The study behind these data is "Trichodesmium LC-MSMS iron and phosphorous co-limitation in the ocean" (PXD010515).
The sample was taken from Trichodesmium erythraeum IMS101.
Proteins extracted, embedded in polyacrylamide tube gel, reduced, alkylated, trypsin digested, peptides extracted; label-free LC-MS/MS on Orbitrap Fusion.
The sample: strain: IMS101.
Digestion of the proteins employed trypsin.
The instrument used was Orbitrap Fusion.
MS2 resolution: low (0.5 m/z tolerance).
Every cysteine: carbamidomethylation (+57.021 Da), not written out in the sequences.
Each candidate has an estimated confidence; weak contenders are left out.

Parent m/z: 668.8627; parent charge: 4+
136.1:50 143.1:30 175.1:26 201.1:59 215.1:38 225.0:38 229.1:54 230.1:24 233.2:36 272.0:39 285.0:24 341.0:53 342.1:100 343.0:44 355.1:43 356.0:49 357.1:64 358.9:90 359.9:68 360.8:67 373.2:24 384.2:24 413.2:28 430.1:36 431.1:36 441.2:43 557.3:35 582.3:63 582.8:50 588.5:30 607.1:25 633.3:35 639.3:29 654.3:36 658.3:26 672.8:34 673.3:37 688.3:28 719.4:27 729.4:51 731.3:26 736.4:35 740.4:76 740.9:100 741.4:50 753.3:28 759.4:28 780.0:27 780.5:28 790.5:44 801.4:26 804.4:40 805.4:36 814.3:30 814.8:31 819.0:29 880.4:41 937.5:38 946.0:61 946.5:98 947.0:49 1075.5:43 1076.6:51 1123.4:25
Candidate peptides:
- DILPDEVPTNVSQTPVLSLPERPR | near certain
Precursor error: +1.3 ppm; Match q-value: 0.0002; Source protein: NADH-quinone oxidoreductase subunit J (Tery_1577, Q115G7); Species: Trichodesmium erythraeum; Order taken from the database: D1-I2, P4-V7, P8-V11, S12-S18
Annotated peaks:
- 740.9: y13²⁺
- 342.1: b3
- 946.5: y17²⁺
- 201.1: a2
- 229.1: b2
- 272.0: y2
- 654.3: y5
- 557.3: y4
- 688.3: y12-NH3²⁺ or y12-H2O²⁺
- 175.1: y1
- 731.3: y13-H2O²⁺
- 1123.4: b21²⁺
- 384.2: y6²⁺